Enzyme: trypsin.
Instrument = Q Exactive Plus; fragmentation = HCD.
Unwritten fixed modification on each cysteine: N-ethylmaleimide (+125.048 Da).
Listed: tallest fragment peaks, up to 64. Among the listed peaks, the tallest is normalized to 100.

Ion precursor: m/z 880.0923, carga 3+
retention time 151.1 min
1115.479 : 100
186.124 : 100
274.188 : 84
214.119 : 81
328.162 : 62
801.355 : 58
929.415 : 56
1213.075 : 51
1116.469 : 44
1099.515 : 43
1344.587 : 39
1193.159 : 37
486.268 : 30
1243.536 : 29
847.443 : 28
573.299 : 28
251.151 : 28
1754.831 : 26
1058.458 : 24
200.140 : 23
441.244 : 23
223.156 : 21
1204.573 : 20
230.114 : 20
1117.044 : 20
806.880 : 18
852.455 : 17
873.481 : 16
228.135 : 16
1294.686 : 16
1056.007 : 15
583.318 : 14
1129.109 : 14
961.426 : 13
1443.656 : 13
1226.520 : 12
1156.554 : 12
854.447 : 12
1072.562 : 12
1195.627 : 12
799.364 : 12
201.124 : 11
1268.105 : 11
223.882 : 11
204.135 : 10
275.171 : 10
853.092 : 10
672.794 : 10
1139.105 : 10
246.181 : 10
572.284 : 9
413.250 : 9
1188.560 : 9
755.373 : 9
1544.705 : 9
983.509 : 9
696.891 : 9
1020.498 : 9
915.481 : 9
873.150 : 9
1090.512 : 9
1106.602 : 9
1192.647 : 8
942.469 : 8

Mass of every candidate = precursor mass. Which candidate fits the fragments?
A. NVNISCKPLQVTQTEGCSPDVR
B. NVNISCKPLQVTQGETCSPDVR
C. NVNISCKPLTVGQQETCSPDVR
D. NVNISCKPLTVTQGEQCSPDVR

D, NVNISCKPLTVTQGEQCSPDVR. Matched ions (b and y): 12 for A, 12 for B, 17 for C and 20 for D.

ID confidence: 99%
Marked peaks: y2 = 274.188, y4 = 486.268, y5 = 573.299, y6 = 801.355, y7 = 929.415, y8 = 1058.458, y9 = 1115.479, y10 = 1243.536, y11 = 1344.587, y11++ = 672.794, y12 = 1443.656, y13 = 1544.705, y15 = 1754.831, y17++ = 1056.007, y18++ = 1099.515, y20++ = 1213.075, b2 = 214.119, b3 = 328.162, b4 = 441.244, b11 = 1294.686, y10-NH3 = 1226.520, y18-H2O++ = 1090.512, y20-NH3++ = 1204.573, a2 = 186.124, a4 = 413.250, internal NI-CO = 200.140, internal IS = 201.124, internal NI = 228.135, internal TQ = 230.114